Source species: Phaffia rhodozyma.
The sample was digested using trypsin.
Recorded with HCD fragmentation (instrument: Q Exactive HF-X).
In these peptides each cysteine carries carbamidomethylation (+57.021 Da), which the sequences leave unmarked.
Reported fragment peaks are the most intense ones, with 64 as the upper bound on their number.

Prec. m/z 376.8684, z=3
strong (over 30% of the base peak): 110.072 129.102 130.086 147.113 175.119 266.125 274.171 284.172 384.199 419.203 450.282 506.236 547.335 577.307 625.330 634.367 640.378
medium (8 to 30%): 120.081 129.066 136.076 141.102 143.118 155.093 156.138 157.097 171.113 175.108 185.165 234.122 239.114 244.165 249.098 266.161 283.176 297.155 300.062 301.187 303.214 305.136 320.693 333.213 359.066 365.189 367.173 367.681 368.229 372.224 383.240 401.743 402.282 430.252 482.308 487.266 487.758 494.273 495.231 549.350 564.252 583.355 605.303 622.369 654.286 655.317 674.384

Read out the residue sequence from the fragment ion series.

Precursor m/z 376.8684 at 3+ works out to 1127.583 Da neutral mass.

Reading the y ions from the C-terminus, with water plus a proton (19.018) as the start:
y1 175.119: +156.101 = R
y2 303.214: +128.095 = K
y3 450.282: +147.068 = F
y4 547.335: +97.053 = P
y5 634.367: +87.032 = S
Spacing between the final y ion and MH+: 494.22 = an unassigned stretch

b ladder, read from the N-terminal end, beginning with a proton (1.007):
b2 266.125: +265.118 = maybe H + Q; order not shown
b3 367.173: +101.048 = T
b4 495.231: +128.058 = Q

From these steps alone: {265.118}TQSPFKR.

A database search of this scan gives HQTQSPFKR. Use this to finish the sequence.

HQ accounts for the 265.118 gap (calc. 265.117).
The peptide's calculated mass is 1127.584 Da.

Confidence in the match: very strong, 99%
Explained peaks:
- 175.119: y1 +R
- 303.214: y2 +K
- 450.282: y3 +F
- 547.335: y4 +P
- 274.171: y4^2
- 634.367: y5 +S
- 266.125: b2 +HQ
- 367.173: b3 +T
- 495.231: b4 +Q
- 487.266: y8-H2O^2
- 487.758: y8-NH3^2
- 249.098: b2-NH3
- 239.114: b4-H2O^2
- 564.252: b5-H2O
- 110.072: H immonium
- 120.081: F immonium
Likely interfering peptide: LGTVVHK [z=2] - y1 147.113, b2 171.113, y2 284.172, y3 383.240, y4 482.308, y5 583.355, y6 640.378